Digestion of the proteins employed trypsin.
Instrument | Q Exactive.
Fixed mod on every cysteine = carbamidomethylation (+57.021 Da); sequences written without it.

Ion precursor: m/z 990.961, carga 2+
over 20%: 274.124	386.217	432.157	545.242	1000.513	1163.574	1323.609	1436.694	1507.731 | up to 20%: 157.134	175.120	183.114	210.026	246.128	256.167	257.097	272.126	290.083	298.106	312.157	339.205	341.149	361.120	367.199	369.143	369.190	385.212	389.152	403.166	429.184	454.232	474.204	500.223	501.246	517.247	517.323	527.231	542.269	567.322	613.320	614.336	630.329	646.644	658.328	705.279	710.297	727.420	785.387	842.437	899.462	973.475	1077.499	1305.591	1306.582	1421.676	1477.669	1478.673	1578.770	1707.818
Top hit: LCEAAICYTGDILDPNR
Estimated confidence: 0.99
Mods: only the fixed ones
Share of listed intensity explained: 89%
Bonds covered: 14 of 16
Measured neutral mass: 1979.907 Da
Residues the ladder does not order: L1-C2, P15-N16
Peak labels: {"175.120": "y1", "246.128": "a2", "256.167": "int. AAI", "272.126": "int. EAA", "274.124": "b2", "290.083": "int. CE", "361.120": "int. CEA", "369.190": "y3-NH3", "385.212": "int. EAAI", "386.217": "y3", "403.166": "b3", "432.157": "int. CEAA", "474.204": "b4", "501.246": "y4", "517.247": "a5", "527.231": "b5-H2O", "545.242": "b5", "614.336": "y5", "630.329": "a6", "658.328": "b6", "727.420": "y6", "842.437": "y7", "899.462": "y8", "1000.513": "y9", "1163.574": "y10", "1305.591": "y11-H2O", "1306.582": "y11-NH3", "1323.609": "y11", "1436.694": "y12", "1507.731": "y13", "1578.770": "y14", "1707.818": "y15"}